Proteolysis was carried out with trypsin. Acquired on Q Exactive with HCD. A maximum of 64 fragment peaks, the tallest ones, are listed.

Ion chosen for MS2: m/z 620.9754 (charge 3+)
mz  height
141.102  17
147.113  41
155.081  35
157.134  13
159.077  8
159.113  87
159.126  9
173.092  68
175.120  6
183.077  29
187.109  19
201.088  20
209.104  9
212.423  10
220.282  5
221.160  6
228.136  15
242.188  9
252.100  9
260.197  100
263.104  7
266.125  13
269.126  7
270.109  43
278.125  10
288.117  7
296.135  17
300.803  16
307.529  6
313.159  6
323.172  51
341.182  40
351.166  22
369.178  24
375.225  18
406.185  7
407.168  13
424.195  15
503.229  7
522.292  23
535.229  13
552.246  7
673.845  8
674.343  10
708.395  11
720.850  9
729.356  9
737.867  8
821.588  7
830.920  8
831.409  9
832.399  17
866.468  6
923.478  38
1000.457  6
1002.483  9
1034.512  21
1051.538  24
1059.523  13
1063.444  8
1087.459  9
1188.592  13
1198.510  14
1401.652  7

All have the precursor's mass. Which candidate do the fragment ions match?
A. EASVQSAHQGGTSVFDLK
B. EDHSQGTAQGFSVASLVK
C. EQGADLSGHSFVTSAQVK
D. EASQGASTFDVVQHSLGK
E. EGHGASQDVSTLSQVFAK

The answer is EASVQSAHQGGTSVFDLK, option A. The b and y ion matches total 14 for A, 1 for B, 1 for C, 5 for D and 3 for E.

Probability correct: 0.99
Ion assignments: 147.113 y1, 159.077 int. AS, 159.113 int. SV-CO, 173.092 a2, 183.077 b2-H2O, 187.109 int. SV, 201.088 b2, 209.104 int. AH, 228.136 int. VQ, 242.188 y2-H2O, 260.197 y2, 263.104 int. FD, 266.125 int. HQ, 270.109 b3-H2O, 278.125 int. SAH-H2O, 288.117 b3, 296.135 int. SAH, 369.178 b4-H2O, 375.225 y3, 424.195 int. QSAH, 522.292 y4, 673.845 y13^2, 674.343 y13^2 13C, 708.395 y6, 729.356 y14-NH3^2, 737.867 y14^2, 830.920 y16^2, 866.468 y8, 923.478 y9, 1034.512 y10-NH3, 1051.538 y10, 1188.592 y11